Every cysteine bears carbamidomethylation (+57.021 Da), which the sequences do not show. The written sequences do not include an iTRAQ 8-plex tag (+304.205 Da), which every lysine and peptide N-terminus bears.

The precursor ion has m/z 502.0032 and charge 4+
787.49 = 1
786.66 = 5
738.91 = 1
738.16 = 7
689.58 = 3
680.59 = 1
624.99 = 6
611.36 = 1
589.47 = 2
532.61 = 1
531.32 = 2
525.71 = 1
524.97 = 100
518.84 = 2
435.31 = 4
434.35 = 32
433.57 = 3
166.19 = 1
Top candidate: EPPEAIW(+31.99)ADDVDRR
ID confidence: medium
Measured neutral mass: 2003.984 Da
Fragment assignments:
- 434.35: b1
- 435.31: b1 isotope
- 524.97: y13+++
- 531.32: b2
- 589.47: y9++
- 624.99: y10++
- 689.58: y11++
- 738.16: y12++
- 786.66: y13++

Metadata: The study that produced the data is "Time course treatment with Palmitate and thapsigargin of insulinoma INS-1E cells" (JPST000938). The sample derives from Rattus rattus. The sample: material: INS-1E insulinoma cells; strain: INS-1E. Digestion was done with trypsin. Acquired on LTQ Orbitrap Velos with CID. Fragments were measured at unit resolution, so match them within 0.5 m/z.